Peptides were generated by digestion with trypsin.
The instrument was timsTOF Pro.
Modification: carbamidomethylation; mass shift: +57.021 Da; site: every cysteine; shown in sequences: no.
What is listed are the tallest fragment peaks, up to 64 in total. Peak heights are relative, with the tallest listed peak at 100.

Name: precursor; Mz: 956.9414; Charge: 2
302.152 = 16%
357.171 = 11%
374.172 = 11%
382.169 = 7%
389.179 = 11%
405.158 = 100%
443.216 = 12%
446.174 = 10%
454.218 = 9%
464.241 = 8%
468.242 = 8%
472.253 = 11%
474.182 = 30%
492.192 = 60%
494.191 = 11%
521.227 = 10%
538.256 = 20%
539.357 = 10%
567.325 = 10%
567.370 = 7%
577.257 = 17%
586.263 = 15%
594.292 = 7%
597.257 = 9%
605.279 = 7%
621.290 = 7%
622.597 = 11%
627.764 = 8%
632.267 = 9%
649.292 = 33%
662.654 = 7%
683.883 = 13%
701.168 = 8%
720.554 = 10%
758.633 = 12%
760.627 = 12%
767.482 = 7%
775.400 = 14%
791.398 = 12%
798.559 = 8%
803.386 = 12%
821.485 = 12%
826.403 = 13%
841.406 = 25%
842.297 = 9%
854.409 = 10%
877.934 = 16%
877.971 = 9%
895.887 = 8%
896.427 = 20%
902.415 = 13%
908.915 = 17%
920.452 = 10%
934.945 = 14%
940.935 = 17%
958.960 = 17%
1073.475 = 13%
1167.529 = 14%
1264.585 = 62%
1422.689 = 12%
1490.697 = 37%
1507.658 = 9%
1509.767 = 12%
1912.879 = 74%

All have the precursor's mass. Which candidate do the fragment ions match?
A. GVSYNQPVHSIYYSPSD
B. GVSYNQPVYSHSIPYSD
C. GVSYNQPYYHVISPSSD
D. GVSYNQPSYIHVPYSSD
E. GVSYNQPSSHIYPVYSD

Which one? C, GVSYNQPYYHVISPSSD.

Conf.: 99%
Fragment annotation: [(405.158, "y4"), (492.192, "y5"), (605.279, "y6"), (841.406, "y8"), (1167.529, "y10"), (1264.585, "y11"), (521.227, "b5"), (649.292, "b6"), (803.386, "b14++"), (474.182, "y5-H2O"), (389.179, "b4-H2O"), (632.267, "b6-NH3"), (1490.697, "b13-H2O")]